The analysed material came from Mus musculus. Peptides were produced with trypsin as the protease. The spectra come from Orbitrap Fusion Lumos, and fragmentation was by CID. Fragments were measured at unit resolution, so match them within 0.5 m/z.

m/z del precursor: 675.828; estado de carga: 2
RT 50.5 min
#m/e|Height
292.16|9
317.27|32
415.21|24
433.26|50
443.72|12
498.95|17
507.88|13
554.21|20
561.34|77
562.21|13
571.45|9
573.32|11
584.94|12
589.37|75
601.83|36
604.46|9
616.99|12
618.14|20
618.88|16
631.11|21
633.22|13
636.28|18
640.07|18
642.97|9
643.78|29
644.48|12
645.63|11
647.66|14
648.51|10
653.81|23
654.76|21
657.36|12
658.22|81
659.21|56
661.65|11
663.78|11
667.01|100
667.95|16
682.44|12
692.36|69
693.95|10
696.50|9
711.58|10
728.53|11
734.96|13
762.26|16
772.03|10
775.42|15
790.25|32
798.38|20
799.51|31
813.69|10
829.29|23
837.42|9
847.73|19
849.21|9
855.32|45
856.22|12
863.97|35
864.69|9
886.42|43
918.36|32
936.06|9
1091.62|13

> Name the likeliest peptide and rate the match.
[+42.0106]-MYQGHMQGK[+229.1629]
Reliability: 99%

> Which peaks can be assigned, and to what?
y2-H2O or y5(2+) 415.21
y2 433.26
y6(2+) 443.72
y7(2+) 507.88
y3 561.34
y3 M+1 562.21
y8(2+) 589.37
parent-H2O(2+) 667.01
y4 692.36
b6 790.25
y5 829.29
y6 886.42
b7 918.36

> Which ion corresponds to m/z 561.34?
m/z 561.34 is identified as y3, representing the last 3 residues (QGK), charge 1+.

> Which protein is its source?
PEX5-related protein (Pex5l, F8SLP8), residues 1 to 9.